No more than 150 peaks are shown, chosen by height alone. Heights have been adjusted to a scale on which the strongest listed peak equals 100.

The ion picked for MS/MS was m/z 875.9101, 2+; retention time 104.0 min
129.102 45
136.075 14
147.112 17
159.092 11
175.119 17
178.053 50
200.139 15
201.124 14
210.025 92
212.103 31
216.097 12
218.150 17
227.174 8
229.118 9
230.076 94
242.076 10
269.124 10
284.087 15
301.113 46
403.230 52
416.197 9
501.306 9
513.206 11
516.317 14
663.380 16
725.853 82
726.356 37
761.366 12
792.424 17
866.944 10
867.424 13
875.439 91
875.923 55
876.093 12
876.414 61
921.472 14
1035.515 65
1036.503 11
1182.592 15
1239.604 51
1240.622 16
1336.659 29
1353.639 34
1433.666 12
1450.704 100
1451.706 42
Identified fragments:
* 147.112 = y1 +K
* 218.150 = y2 +A
* 403.230 = y4 +AN
* 516.317 = y5 +I
* 663.380 = y6 +F
* 792.424 = y7 +E
* 921.472 = y8 +E
* 1035.515 = y9 +N
* 1182.592 = y10 +F
* 1239.604 = y11 +G
* 1353.639 = y12 +N
* 1450.704 = y13 +P
* 725.853 = y13++
* 761.366 = y14++ +A
* 230.076 = b2 +ND
* 301.113 = b3 +A
* 129.102 = y1-H2O
* 200.139 = y2-H2O
* 201.124 = y2-NH3
* 1433.666 = y13-NH3
* 284.087 = b3-NH3
* 212.103 = int PN
* 269.124 = int PNG
* 726.356 = y13++ M+1
* 1451.706 = y13 M+1
Best match: NDAPNGFNEEFIANAK
Conf.: 0.90
Competing matches: none close
Mods: none
Elemental formula: C76H111N21O27
Cleavages seen: 13 of 15
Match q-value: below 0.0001
Order not fixed by the main ion series: N1-D2, A13-N14

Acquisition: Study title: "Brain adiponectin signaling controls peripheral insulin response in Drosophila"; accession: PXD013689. Sample: Drosophila melanogaster. Recorded for this sample: material: whole larvae lysate; extract: anti-Myc immunoprecipitation. Proteins were digested with trypsin. The spectra were recorded on Q Exactive.